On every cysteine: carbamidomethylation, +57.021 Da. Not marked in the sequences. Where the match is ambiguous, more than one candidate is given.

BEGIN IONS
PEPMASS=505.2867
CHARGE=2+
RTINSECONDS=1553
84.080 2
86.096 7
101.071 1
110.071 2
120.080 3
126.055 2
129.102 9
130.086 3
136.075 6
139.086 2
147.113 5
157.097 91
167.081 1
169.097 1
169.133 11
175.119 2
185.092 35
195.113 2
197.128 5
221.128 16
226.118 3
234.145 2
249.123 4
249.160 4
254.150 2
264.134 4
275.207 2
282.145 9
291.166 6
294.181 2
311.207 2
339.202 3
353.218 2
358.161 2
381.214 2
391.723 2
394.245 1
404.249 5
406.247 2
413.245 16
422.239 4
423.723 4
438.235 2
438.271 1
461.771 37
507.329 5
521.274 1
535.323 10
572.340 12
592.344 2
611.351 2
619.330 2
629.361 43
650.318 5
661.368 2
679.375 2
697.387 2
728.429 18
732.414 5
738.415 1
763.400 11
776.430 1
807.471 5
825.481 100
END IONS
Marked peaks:
ion	m/z
y1 +K	147.11
y2 +S	234.15
y3 +G	291.17
y4 +L	404.25
y6 +PA	572.34
y7 +G	629.36
y8 +V	728.43
y9 +P	825.48
y9++	413.25
y10++ +P	461.77
b2 +SP	185.09
b3 +P	282.15
b4 +V	381.21
b5 +G	438.24
b9	776.43
y1-H2O	129.10
y1-NH3	130.09
y7-H2O	611.35
y9-H2O	807.47
b2-H2O	167.08
b3-H2O	264.13
a2	157.10
a3	254.15
a4	353.22
internal-PA	169.10
internal-PV-CO	169.13
internal-PP	195.11
internal-PV	197.13
internal-GPA	226.12
internal-PPV	294.18
internal-GPAL	339.20
internal-PVGPA	422.24
internal-PVGPAL	535.32
immonium K-NH3	84.08
immonium L/I	86.10
Top candidate: SPPVGPALGSK [very high]
Molecular formula: C45H76N12O14
Calculated monoisotopic mass: 1008.5604 Da
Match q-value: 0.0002
Protein: Large ribosomal subunit protein uL11 (rplK, A0A0H5B2V0)
Residues: 21-31
Taxon: Prevotella intermedia
Specificity: one end was not made by the enzyme
Residues whose order the peaks leave open: P6-A7

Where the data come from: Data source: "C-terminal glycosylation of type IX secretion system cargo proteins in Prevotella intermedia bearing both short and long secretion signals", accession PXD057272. The sample was sourced from Prevotella intermedia ATCC 25611 = DSM 20706. Conditions of this sample: strain: ATCC 25611; medium: brain-heart infusion and tryptic soy broth with hemin, vitamin K and cysteine; time: 24 h growth. Digestion protease: trypsin. Spectra were acquired on Orbitrap Fusion Lumos.